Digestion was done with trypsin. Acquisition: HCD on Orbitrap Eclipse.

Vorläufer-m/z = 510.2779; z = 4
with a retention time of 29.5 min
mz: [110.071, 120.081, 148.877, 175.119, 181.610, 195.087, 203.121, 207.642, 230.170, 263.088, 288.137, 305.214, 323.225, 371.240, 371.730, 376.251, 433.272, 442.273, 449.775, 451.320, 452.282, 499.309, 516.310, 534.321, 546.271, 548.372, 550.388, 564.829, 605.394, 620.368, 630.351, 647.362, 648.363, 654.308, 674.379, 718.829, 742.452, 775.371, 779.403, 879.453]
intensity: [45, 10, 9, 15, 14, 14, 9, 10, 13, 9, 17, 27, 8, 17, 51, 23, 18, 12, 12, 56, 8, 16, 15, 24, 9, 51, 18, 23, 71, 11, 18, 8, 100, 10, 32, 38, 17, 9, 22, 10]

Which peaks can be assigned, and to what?
451.320 is y1, 548.372 is y2, 605.394 is y3, 742.452 is y4, 371.730 is y4^2, 449.775 is y6^2, 499.309 is y7^2, 564.829 is y8^2, 630.351 is y9^2, 376.251 is b1, 433.272 is b2, 534.321 is b3, 648.363 is b4, 779.403 is b5, 516.310 is b3-H2O, 620.368 is a4, 195.087 is HG internal, 263.088 is MM internal, 288.137 is MVG internal, 110.071 is Imm-H, 305.214 is cleaved tag

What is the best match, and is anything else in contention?
(tmtpro)-AGTNMMMVGVHGPK(tmtpro) - 99%

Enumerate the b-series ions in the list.
b1, b2, b3, b4 and b5.

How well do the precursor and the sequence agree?
The calculated m/z comes out at 510.2777, for an error of +0.3 ppm.